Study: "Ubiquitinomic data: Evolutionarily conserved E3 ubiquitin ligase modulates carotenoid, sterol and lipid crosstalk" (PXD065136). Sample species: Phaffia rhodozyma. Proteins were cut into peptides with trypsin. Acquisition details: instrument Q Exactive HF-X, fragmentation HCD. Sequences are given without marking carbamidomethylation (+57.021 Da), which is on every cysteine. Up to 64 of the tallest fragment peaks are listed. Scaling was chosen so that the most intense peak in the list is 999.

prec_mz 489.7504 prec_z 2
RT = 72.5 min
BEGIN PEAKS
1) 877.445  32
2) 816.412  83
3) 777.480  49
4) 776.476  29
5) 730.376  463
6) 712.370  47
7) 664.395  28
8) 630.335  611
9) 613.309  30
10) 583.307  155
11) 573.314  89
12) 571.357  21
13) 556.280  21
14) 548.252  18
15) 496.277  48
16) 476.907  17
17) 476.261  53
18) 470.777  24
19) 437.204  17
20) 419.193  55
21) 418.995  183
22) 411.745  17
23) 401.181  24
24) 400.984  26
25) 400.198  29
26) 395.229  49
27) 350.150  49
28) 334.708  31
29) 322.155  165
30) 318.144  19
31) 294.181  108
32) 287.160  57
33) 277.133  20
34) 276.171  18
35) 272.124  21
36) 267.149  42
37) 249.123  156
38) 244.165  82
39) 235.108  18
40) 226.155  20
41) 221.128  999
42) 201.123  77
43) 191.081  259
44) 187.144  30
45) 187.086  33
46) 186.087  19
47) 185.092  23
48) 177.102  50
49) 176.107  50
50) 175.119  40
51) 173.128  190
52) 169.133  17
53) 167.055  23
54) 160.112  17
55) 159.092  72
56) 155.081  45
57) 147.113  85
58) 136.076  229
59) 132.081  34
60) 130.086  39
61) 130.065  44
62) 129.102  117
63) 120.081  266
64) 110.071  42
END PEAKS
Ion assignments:
* 120.081 = imm. F
* 129.102 = y1-H2O
* 130.086 = y1-NH3
* 147.113 = y1
* 221.128 = a2
* 235.108 = internal-FS
* 249.123 = b2
* 276.171 = y2-H2O
* 294.181 = y2
* 395.229 = y3
* 437.204 = internal-FSTT
* 496.277 = y4
* 583.307 = y5
* 712.370 = y6-H2O
* 730.376 = y6
* 877.445 = y7
Peptide call: TFFSTTFK
Confidence in the match: confident, 99%
Molecular formula: C48H67N9O13
Calculated mass: 977.4858 Da
Bond coverage: 7 of 7
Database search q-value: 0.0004
From protein: RNA 3'-terminal phosphate cyclase (A0A0F7SQ43)
Species: Phaffia rhodozyma
Precursor neutral mass: 977.486 Da
Stretches of unproven order: none